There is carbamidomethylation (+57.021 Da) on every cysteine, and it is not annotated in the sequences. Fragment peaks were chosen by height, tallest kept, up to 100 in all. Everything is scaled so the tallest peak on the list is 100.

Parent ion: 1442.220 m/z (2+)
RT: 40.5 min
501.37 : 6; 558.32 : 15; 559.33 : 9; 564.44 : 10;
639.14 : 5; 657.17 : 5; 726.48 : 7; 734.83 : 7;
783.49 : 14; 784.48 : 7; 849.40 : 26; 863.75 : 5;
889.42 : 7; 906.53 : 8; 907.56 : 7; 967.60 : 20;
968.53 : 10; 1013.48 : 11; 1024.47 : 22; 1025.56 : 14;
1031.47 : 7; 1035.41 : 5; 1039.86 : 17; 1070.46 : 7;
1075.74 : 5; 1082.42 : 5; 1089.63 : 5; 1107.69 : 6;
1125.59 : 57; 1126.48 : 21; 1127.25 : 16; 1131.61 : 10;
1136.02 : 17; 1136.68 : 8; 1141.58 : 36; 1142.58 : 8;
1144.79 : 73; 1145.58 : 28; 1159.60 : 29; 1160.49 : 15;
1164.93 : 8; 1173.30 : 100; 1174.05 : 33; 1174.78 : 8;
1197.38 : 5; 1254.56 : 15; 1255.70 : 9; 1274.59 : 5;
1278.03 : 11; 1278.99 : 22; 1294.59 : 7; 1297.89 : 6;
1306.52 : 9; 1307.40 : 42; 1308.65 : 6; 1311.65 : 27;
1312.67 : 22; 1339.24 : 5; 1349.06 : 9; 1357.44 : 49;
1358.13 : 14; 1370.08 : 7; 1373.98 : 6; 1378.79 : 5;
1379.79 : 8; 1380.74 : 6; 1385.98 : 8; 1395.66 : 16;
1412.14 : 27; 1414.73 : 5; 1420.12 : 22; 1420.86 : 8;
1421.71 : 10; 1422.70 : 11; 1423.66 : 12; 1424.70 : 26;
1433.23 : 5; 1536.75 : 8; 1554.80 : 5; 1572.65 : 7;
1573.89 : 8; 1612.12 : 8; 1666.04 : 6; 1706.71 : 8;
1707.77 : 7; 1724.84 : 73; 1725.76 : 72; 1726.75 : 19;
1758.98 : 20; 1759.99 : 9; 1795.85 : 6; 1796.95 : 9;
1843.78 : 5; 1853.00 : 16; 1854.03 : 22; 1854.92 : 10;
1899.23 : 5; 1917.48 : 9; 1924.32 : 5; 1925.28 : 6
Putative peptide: GLTGPIGPP(ox)GPAGAP(ox)GDKGETGPSGPAGPTGAR
Probability correct: 0.65
Other possibilities: none in contention
Precursor neutral mass: 2882.425 Da
Annotation:
y27^2	1173.30
y19	1724.84
y26^2	1144.79
y19 13C	1725.76
y13	1125.59
y31^2	1357.44
b14-H2O	1141.58
b14	1159.60
y15	1311.65
y12	1024.47
y21 13C	1854.03
y15 13C	1312.67
y13 13C	1126.48
b20	1758.98
y11	967.60
y21	1853.00
y14	1254.56
y6	558.32
b14 13C	1160.49
y9	783.49
y12 13C	1025.56
y16-NH3 13C	1423.66
b12-H2O	1013.48
y16-NH3	1422.70
a14	1131.61
y11 13C	968.53
y16-H2O	1421.71
b20 13C	1759.99
y14 13C	1255.70
b14-H2O 13C	1142.58
y17-H2O	1536.75
b12	1031.47
y20-H2O^2	889.42
y9 13C	784.48
y15-NH3	1294.59
y8	726.48
y13-H2O	1107.69
y5	501.37
y20	1795.85
precursor-H2O^2	1433.23

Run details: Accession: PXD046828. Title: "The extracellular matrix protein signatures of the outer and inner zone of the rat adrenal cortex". The sample was prepared from Rattus norvegicus. Decellularized ECM pellets solubilized in sodium deoxycholate, reduced, alkylated, trypsin digested, C18 desalted; EASY-nLC Reprosil C18-AQ 80 min gradient, LTQ-Orbitrap Velos positive DDA, CID top 21, label-free LFQ. Recorded for this sample: strain: Sprague-Dawley; extract: decellularized extracellular matrix; sex: female. The enzyme used for digestion was trypsin. Fragmentation by CID; spectra measured on LTQ Orbitrap Velos. The fragment scans are low resolution (about ±0.5 m/z).